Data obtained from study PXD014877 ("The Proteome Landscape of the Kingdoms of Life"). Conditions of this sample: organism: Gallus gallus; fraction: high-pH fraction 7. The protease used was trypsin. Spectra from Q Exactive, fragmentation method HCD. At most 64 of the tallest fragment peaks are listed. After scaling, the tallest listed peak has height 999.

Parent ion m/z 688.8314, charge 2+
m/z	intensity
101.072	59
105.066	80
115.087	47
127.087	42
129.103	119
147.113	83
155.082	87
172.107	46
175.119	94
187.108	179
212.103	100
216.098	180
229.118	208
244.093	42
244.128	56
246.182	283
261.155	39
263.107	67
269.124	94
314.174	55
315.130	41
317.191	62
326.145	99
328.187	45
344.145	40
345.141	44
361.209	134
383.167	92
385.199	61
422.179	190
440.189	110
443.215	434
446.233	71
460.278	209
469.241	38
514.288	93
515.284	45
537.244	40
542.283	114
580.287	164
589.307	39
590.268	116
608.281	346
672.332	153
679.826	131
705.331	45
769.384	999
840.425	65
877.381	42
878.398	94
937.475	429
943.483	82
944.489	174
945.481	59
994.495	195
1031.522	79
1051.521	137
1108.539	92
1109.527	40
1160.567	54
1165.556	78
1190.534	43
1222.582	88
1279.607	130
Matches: {"PGGGGGGPAPPEEAAR": "99%"}
Modified residues: none
Chemical formula: C57H89N19O21
Theoretical neutral mass: 1375.6480 Da
Precursor mass error: +0.1 ppm
Intensity explained: 55%
Bonds covered: 13 of 15
Labelled peaks:
| m/z | ion |
|---|---|
| 175.12 | y1 |
| 317.19 | y3 |
| 446.23 | y4 |
| 672.33 | y6 |
| 769.38 | y7 |
| 840.43 | y8 |
| 937.48 | y9 |
| 469.24 | y9++ |
| 994.50 | y10 |
| 1051.52 | y11 |
| 1108.54 | y12 |
| 1165.56 | y13 |
| 1222.58 | y14 |
| 1279.61 | y15 |
| 155.08 | b2 |
| 212.10 | b3 |
| 269.12 | b4 |
| 326.15 | b5 |
| 383.17 | b6 |
| 440.19 | b7 |
| 537.24 | b8 |
| 608.28 | b9 |
| 705.33 | b10 |
| 422.18 | b7-H2O |
| 590.27 | b9-H2O |
| 127.09 | a2 |
| 580.29 | a9 |
| 679.83 | parent-H2O++ |